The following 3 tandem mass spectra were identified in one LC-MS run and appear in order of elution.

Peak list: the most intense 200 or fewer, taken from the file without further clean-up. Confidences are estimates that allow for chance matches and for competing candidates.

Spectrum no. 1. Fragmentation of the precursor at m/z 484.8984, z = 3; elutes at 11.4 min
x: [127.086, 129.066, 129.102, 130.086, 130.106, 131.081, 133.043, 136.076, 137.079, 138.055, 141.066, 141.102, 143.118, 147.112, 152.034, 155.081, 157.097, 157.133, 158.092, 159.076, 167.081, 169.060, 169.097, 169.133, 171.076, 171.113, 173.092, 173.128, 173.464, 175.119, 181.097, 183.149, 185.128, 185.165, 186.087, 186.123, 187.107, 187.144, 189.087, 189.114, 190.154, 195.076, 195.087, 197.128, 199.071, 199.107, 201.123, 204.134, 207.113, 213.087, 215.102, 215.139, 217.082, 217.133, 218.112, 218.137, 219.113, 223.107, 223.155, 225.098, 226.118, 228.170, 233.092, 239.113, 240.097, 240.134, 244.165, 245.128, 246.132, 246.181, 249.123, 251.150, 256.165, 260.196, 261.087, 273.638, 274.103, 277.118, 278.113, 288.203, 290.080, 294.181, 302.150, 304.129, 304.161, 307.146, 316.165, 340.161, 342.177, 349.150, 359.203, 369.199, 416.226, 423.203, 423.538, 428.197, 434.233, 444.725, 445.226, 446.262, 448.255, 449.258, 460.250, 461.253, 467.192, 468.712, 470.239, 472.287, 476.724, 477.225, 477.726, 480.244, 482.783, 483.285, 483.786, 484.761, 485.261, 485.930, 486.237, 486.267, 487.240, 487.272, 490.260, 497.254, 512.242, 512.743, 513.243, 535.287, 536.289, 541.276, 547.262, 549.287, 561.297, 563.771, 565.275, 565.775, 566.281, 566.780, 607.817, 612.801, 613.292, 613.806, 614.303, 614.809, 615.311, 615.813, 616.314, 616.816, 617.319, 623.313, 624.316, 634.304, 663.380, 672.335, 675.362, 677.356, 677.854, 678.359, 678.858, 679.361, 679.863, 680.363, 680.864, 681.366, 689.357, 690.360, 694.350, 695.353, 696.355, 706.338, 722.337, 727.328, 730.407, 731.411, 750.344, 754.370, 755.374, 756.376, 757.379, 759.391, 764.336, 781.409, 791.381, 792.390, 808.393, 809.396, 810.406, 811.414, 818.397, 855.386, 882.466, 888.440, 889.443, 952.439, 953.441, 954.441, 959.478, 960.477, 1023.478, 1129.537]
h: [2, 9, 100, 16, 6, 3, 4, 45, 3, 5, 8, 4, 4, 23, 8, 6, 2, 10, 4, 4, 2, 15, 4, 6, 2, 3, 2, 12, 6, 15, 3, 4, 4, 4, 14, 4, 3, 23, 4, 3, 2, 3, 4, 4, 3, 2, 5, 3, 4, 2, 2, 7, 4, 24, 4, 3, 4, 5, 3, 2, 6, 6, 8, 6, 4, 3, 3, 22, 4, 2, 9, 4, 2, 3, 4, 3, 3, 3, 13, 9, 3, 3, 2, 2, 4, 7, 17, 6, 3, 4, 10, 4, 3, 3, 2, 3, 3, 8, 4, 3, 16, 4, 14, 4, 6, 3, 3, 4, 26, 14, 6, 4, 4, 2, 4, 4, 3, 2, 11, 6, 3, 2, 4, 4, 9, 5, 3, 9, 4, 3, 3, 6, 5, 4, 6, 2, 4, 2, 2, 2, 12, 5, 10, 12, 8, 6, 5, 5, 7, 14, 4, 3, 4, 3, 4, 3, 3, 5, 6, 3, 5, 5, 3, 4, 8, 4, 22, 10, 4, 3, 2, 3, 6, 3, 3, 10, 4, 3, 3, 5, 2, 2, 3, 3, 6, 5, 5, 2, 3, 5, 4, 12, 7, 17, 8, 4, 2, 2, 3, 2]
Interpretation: GQPFAPGANPM(+15.99)HGR
ID confidence: 90%
PTMs: oxidation on M11
Chemical formula: C62H93N21O18S
Monoisotopic mass: 1451.6728 Da
Precursor mass error: +0.4 ppm
Matched intensity: 18%
Neutral mass: 1451.673 Da
Fragment assignments:
158.092  a2
169.060  b2-NH3
175.119  y1
186.087  b2
307.146  y5^2+
369.199  y3
423.203  y12^3+
423.538  y12^3+ iso1
428.197  y8^2+
444.725  y9-CH4SO^2+
445.226  y9-CH4SO^2+ iso1
476.724  y9^2+
477.225  y9^2+ iso1
477.726  y9^2+ iso2
480.244  y10-CH4SO^2+
512.242  y10^2+
512.743  y10^2+ iso1
513.243  y10^2+ iso2
549.287  y5-CH4SO
613.292  y5
634.304  y12^2+
727.328  y6
855.386  y8
888.440  y9-CH4SO
889.443  y9-CH4SO iso1
952.439  y9
953.441  y9 iso1
954.441  y9 iso2
959.478  y10-CH4SO
960.477  y10-CH4SO iso1
1023.478  y10

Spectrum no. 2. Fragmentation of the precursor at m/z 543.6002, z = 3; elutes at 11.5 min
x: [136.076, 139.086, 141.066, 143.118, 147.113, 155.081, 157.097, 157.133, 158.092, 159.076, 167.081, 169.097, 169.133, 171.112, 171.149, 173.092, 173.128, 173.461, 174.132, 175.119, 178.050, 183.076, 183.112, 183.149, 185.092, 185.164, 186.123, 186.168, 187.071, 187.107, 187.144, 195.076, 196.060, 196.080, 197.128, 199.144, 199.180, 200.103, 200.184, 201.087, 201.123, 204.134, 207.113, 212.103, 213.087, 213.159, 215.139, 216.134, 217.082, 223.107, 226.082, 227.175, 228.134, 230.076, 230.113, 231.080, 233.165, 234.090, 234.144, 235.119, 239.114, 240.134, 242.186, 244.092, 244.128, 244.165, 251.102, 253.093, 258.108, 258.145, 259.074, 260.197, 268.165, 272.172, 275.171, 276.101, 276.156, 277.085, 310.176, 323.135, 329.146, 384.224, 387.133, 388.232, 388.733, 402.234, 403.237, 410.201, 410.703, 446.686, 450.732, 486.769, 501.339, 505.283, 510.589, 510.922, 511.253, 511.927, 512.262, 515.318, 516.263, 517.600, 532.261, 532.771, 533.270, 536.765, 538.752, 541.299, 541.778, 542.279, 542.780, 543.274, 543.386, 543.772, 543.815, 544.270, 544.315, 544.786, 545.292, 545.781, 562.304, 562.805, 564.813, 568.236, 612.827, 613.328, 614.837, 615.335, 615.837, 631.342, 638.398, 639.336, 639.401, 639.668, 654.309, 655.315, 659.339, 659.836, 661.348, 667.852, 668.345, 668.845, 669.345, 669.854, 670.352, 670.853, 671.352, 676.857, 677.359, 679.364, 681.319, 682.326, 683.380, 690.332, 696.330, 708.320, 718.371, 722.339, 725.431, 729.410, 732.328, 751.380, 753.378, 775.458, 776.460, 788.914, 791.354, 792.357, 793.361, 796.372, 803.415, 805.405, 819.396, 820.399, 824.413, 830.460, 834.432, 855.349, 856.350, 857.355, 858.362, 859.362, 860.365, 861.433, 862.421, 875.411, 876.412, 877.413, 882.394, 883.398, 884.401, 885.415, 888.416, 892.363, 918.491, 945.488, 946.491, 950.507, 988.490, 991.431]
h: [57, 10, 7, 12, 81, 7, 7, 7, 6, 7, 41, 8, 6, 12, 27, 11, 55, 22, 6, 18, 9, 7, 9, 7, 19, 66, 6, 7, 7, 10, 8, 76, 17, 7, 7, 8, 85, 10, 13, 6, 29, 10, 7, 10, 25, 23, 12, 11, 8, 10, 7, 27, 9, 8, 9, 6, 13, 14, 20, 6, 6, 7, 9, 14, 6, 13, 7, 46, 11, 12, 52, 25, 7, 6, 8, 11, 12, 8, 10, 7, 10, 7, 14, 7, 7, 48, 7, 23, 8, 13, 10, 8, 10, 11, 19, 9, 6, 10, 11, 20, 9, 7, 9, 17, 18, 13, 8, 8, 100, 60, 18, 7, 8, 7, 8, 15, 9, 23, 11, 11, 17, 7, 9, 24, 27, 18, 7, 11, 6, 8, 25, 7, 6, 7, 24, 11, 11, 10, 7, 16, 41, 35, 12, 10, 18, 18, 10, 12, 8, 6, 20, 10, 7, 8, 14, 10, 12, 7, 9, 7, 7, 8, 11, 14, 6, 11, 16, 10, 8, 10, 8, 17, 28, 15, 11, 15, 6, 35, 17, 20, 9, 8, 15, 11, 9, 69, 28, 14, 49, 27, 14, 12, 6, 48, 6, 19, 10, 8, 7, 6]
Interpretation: EM(+15.99)QTNSFHHQLIK
ID confidence: 99%
PTMs: oxidation on M2
Chemical formula: C70H109N21O22S
Monoisotopic mass: 1627.7777 Da
Precursor mass error: +0.7 ppm
Matched intensity: 16%
Neutral mass: 1627.779 Da
Fragment assignments:
147.113  y1
187.144  y3^2+
213.087  b2-CH4SO
242.186  y2-H2O
259.074  b2-H2O
260.197  y2
277.085  b2
387.133  b3-H2O
388.232  y6^2+
388.733  y6^2+ iso1
501.339  y4
505.283  y8^2+
562.304  y9^2+
562.805  y9^2+ iso1
612.827  y10^2+
613.328  y10^2+ iso1
638.398  y5
639.401  y5 iso1
667.852  y11-H2O^2+
668.345  y11-NH3^2+
668.845  y11-NH3^2+ iso1
669.345  y11-NH3^2+ iso2
676.857  y11^2+
677.359  y11^2+ iso1
775.458  y6
776.460  y6 iso1

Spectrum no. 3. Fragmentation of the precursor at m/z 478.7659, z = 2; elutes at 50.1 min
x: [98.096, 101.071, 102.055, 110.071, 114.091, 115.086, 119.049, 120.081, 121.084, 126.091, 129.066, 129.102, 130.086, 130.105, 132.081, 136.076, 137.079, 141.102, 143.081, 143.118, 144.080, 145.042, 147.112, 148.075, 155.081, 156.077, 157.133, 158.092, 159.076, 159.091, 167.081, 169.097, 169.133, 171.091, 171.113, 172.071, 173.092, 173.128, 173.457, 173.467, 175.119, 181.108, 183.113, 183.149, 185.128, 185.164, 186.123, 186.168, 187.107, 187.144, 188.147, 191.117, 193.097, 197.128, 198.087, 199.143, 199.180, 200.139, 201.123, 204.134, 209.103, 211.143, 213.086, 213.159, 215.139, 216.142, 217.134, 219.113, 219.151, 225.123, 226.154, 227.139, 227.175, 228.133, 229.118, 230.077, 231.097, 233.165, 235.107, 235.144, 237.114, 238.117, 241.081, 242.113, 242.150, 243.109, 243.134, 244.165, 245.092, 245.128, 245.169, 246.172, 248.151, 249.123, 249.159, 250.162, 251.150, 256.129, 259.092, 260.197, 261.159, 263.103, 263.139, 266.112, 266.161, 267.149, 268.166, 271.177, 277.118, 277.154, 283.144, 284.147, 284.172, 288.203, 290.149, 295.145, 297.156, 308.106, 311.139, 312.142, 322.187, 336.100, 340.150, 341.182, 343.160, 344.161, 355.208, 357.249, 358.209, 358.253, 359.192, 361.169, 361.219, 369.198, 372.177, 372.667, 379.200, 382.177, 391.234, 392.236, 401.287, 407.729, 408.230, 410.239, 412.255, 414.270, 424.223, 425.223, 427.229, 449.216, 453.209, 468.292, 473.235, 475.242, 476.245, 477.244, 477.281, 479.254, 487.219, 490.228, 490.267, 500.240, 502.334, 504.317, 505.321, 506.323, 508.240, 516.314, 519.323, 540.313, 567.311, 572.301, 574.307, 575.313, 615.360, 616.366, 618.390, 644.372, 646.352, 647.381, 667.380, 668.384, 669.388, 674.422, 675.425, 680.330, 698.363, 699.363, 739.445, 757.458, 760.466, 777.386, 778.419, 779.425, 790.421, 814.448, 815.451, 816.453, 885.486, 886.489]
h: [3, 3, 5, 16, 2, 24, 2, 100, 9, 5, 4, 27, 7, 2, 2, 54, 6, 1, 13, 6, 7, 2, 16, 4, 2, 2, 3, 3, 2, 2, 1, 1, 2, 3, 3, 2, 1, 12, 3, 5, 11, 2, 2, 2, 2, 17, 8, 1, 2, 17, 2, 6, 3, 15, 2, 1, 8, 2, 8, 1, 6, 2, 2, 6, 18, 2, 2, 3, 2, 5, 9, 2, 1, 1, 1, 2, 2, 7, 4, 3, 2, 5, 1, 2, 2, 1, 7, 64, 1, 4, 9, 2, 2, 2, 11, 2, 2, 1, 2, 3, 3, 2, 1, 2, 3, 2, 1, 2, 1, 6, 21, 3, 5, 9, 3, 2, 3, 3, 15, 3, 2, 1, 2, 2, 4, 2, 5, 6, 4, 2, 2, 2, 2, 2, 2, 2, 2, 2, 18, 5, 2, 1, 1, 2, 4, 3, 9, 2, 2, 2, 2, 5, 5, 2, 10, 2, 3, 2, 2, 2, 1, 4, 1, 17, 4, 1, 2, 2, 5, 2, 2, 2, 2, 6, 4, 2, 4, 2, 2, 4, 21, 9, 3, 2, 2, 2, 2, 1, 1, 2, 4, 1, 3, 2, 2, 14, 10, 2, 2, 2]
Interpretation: AAFYIFPK
ID confidence: 99%
PTMs: none
Chemical formula: C50H69N9O10
Monoisotopic mass: 955.5167 Da
Precursor mass error: +0.5 ppm
Matched intensity: 53%
Neutral mass: 955.517 Da
Fragment assignments:
115.086  a2
120.081  imm F
121.084  imm F iso1
129.102  y1-H2O
130.086  y1-NH3
130.105  y1-H2O iso1
136.076  imm Y
137.079  imm Y iso1
143.081  b2
147.112  y1
191.117  int AF-CO
217.134  int FP-CO
219.113  int AF
226.154  y2-H2O
227.139  y2-NH3
233.165  int IF-CO
244.165  y2
245.128  int FP
245.169  y2 iso1
246.172  y2 iso2
249.159  int YI-CO
250.162  int YI-CO iso1
261.159  int IF
277.154  int YI
283.144  int FY-CO
284.147  int FY-CO iso1
290.149  b3
311.139  int FY
312.142  int FY iso1
358.209  int IFP
382.177  int AFY
391.234  y3
392.236  y3 iso1
407.729  y6^2+
408.230  y6^2+ iso1
424.223  int FYI
425.223  int FYI iso1
453.209  b4
504.317  y4
505.321  y4 iso1
506.323  y4 iso2
667.380  y5
668.384  y5 iso1
669.388  y5 iso2
814.448  y6
815.451  y6 iso1
816.453  y6 iso2
885.486  y7
886.489  y7 iso1

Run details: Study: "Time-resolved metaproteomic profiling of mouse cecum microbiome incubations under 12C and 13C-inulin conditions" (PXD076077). Digested with trypsin. Acquisition details: instrument Orbitrap Fusion, fragmentation HCD.